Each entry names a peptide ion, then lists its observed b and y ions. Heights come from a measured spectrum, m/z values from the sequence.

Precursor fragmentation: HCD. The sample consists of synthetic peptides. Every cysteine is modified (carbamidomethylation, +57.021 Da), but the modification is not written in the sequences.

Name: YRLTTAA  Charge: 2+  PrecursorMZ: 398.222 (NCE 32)
161.092 56 y2
267.655 7 b4²⁺
320.172 39 b2
433.256 10 b3
534.303 27 b4
635.351 100 b5
706.388 40 b6

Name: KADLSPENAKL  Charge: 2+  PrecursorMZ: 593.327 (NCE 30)
132.102 36 y1
200.139 64 b2
260.197 64 y2
315.166 41 b3
331.234 18 y3
428.250 23 b4
445.277 14 y4
515.282 55 b5
527.780 18 b10²⁺
671.372 64 y6
741.378 36 b7
855.421 36 b8
871.488 27 y8
926.458 100 b9
986.515 50 y9
1057.552 59 y10

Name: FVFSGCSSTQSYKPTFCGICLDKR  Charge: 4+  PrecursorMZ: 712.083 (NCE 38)
175.119 36 y1
247.144 45 b2
303.214 100 y2
346.181 5 y5²⁺
394.213 3 b3
418.241 7 y3
511.250 4 y8²⁺
531.325 7 y4
584.784 4 y9²⁺
635.308 3 y10²⁺
683.834 15 y11²⁺
691.356 26 y5
747.881 8 y12²⁺
804.440 7 y6
861.461 20 y7
872.929 4 y14²⁺
936.958 2 y15²⁺
987.482 3 y16²⁺
1021.492 17 y8
1030.998 4 y17²⁺
1074.514 5 y18²⁺
1168.560 9 y9
1269.608 6 y10
1349.625 7 y23²⁺
1366.661 57 y11
1494.756 5 y12
1657.819 3 y13
1744.851 3 y14

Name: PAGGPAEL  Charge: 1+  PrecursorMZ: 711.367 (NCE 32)
169.097 33 b2
226.119 34 b3
261.145 13 y2
283.140 100 b4
332.182 5 y3
380.193 20 b5
429.234 89 y4
451.230 65 b6
486.256 21 y5
543.277 15 y6
580.273 79 b7
614.314 10 y7

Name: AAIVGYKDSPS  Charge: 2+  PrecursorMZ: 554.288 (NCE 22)
143.081 5 b2
203.103 21 y2
256.166 65 b3
290.135 2 y3
355.234 35 b4
412.255 8 b5
426.709 8 y8²⁺
453.240 2 b9²⁺
483.251 32 y9²⁺
501.766 4 b10²⁺
518.769 3 y10²⁺
533.257 9 y5
575.319 4 b6
696.320 20 y6
753.341 100 y7
818.441 2 b8
852.410 62 y8
905.473 21 b9
965.494 6 y9

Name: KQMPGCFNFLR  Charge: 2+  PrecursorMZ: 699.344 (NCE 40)
175.119 61 y1
257.161 13 b2
288.203 10 y2
388.201 12 b3
505.747 8 y8²⁺
549.314 5 y4
696.383 11 y5
856.413 6 y6
913.435 18 y7
1010.488 100 y8
1141.528 35 y9
1269.587 7 y10

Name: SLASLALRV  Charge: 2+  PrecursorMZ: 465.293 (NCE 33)
201.123 41 b2
272.160 9 b3
274.187 2 y2
359.193 1 b4
387.271 6 y3
458.309 24 y4
571.393 16 y5
658.425 46 y6
729.462 100 y7